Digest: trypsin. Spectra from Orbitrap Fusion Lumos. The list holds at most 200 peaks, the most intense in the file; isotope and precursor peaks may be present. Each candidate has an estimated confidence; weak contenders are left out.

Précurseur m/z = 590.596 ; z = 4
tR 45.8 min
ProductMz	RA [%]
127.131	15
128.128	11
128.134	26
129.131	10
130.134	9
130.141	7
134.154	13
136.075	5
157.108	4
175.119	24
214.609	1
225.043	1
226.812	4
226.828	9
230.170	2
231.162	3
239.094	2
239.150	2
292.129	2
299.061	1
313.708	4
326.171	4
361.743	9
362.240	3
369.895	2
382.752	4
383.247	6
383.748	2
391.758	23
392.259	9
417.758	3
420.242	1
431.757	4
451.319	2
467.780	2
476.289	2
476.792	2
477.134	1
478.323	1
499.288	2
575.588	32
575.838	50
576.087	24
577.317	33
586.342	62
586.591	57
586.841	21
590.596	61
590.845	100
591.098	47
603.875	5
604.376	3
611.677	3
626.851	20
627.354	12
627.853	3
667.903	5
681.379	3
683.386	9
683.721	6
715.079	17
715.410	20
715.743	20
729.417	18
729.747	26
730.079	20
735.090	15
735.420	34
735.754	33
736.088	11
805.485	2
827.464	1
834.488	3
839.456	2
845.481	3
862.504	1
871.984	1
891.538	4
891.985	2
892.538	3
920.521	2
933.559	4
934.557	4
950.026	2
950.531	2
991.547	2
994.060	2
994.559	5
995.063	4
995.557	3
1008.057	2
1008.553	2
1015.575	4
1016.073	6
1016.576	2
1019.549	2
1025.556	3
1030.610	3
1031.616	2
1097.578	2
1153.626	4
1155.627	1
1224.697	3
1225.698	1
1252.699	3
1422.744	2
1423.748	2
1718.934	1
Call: [TMTpro]-RVGGSTYQVPVEVRPVRR
Match confidence: 0.99
Modified residues: a TMTpro tag on the N-terminus
Molecular formula: C97[13C]7H176N32[15N]2O28
Calculated monoisotopic mass: 2358.3569 Da
Share of listed intensity explained: 57%
Neutral mass: 2358.355 Da
Order taken from the database: V2-G3, G4-T6, P10-E12, V13-R14, P15-R17
Ions assigned:
175.119 y1+
391.758 y6++
369.895 y9+++
603.875 y10++
667.903 y11++
871.984 y15++
950.026 y17++
231.162 b1++
862.504 b6+
431.757 b6++
1153.626 b8+
577.317 b8++
1252.699 b9+
626.851 b9++
611.677 b14+++
157.108 y1-H2O+
383.247 y6-NH3++
891.985 y16-NH3++
845.481 b6-NH3+
1224.697 a9+
586.342 precursor-NH3++++
590.596 precursor++++
326.171 internal PVE
136.075 Y immonium
127.131 tag reporter
128.128 tag reporter
128.134 tag reporter
129.131 tag reporter
130.134 tag reporter
130.141 tag reporter
134.154 tag reporter
383.748 y6-NH3++ isotope
392.259 y6++ isotope
586.591 precursor-NH3++++ isotope
586.841 precursor-NH3++++ 2nd isotope
590.845 precursor++++ isotope
591.098 precursor++++ 2nd isotope
604.376 y10++ isotope
627.354 b9++ isotope
627.853 b9++ 2nd isotope
950.531 y17++ isotope
1225.698 a9+ isotope